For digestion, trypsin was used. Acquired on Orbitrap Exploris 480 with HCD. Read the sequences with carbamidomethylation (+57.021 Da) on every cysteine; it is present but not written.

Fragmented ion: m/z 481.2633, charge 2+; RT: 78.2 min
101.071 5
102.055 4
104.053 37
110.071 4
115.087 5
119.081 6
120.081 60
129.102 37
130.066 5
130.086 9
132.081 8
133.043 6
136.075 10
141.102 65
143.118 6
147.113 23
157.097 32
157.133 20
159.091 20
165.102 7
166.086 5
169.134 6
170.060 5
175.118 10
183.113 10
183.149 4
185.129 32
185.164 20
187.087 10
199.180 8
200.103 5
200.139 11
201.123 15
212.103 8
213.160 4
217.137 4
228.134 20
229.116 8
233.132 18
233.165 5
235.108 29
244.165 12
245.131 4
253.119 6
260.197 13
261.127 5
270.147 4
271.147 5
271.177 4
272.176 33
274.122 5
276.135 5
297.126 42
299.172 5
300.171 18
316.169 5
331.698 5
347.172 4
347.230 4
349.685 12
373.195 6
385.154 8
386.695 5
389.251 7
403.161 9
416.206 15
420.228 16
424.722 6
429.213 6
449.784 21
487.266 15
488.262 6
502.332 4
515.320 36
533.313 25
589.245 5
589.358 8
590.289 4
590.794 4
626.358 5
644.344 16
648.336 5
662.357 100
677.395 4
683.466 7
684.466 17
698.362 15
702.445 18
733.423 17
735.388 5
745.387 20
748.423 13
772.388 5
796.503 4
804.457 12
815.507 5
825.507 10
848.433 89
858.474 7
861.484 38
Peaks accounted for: 102.055 Imm-E | 129.102 y1-18 | 130.086 y1-17 | 133.043 Imm-C(cam) | 147.113 y1 | 159.091 Imm-W | 260.197 y2 | 272.176 a2 | 300.171 b2 | 416.206 y6-17^2+ | 420.228 y3 | 424.722 y6^2+ | 429.213 b3 | 533.313 y4 | 589.245 int WELC | 644.344 y5-18 | 662.357 y5 | 848.433 y6
Ranking:
* IWELCLK | high
Modified residues: only the fixed ones | Theoretical neutral mass: 960.5103 Da | Precursor mass error: +1.8 ppm | Share of listed intensity explained: 31% | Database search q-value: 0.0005 | Neutral mass: 960.512 Da | Order not shown by the fragments: none